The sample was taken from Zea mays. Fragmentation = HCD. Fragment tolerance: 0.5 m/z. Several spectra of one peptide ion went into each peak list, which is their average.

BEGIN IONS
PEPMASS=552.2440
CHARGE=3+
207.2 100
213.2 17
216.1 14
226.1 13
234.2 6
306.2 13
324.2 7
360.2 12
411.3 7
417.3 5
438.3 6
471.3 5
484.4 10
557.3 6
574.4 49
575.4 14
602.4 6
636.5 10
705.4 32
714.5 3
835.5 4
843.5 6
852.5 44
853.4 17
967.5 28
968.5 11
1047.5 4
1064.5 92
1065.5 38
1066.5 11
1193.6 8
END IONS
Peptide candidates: {"AYLNEPDFMHMMR": "99%"}
Mods: none; Monoisotopic mass: 1653.7102 Da; Order not fixed by the main ion series: A1-N4, H10-M11, M12-R13
What each peak is: 306.2 = y2 | 574.4 = y4 | 705.4 = y5 | 852.5 = y6 | 967.5 = y7 | 484.4 = y7^2+ | 1064.5 = y8 | 1193.6 = y9 | 557.3 = y4-NH3 | 835.5 = y6-NH3 | 1047.5 = y8-NH3 | 207.2 = a2 | 575.4 = y4 isotope | 853.4 = y6 isotope | 968.5 = y7 isotope | 1065.5 = y8 isotope